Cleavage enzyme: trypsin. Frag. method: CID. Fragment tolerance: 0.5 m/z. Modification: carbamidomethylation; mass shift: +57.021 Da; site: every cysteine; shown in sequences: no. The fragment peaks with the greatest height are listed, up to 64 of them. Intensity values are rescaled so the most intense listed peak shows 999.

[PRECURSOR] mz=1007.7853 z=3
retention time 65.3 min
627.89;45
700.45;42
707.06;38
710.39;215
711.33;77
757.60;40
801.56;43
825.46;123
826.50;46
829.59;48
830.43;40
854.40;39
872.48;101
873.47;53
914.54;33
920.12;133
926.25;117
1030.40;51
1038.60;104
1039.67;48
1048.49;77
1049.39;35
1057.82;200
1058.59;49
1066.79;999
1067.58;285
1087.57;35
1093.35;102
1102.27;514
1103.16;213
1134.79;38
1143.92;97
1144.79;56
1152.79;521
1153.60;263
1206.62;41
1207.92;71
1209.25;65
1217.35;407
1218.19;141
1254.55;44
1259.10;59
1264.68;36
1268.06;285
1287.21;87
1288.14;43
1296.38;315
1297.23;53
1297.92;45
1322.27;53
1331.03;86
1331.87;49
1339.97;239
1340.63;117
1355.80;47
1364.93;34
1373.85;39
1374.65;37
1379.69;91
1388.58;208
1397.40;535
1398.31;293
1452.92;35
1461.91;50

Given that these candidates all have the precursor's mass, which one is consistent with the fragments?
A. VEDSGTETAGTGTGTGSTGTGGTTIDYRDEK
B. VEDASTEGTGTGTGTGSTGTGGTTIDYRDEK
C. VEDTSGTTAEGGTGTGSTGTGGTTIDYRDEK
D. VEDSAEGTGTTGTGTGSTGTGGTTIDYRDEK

(A)
b and y ions matched: 22 for A, 17 for B, 17 for C and 17 for D.

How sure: very strong
Marked peaks: y5 at 710.39, y6 at 825.46, y11 at 1254.55, y12 at 1355.80, y16(2+) at 829.59, y22(2+) at 1066.79, y23(2+) at 1102.27, y24(2+) at 1152.79, y25(2+) at 1217.35, y26(2+) at 1268.06, y27(2+) at 1296.38, y28(2+) at 1339.97, y29(2+) at 1397.40, y30(2+) at 1461.91, b11 at 1048.49, b13 at 1206.62, b29(2+) at 1373.85, y27-H2O(2+) at 1287.21, b9-H2O at 872.48, b11-H2O at 1030.40, y29-NH3(2+) or y29-H2O(2+) at 1388.58, y6 13C at 826.50, b9-H2O 13C at 873.47, b11 13C at 1049.39